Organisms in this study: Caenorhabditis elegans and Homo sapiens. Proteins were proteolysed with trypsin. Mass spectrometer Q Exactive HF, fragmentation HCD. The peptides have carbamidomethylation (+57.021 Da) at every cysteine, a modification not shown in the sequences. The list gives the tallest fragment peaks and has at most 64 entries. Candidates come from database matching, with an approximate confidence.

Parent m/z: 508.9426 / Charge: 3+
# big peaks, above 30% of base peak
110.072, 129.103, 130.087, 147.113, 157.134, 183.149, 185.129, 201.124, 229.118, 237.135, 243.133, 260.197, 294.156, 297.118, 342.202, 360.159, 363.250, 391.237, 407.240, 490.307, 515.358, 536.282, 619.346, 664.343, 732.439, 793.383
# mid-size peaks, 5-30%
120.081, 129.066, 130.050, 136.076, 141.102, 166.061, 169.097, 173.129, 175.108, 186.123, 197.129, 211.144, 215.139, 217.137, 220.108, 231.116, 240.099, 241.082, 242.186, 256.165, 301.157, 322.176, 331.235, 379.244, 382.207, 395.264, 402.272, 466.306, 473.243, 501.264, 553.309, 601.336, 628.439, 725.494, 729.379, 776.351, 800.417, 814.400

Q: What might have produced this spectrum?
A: VHGLEQEIEVMLK
Assignment confidence: very strong, 99%

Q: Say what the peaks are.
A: y1 147.113; y2 260.197; y3 391.237; y4 490.307; y5 619.346; y6 732.439; b2 237.135; b3 294.156; b4 407.240; b5 536.282; b6 664.343; b7 793.383; y1-H2O 129.103; y1-NH3 130.087; y2-H2O 242.186; y5-H2O 601.336; b7-NH3 776.351; a4 379.244; internal-EV-CO 201.124; internal-LE-CO 215.139; internal-EV 229.118; internal-VM 231.116; internal-LE 243.133; internal-IEV 342.202; internal-EVM 360.159; internal-IEVM 473.243; imm. H 110.072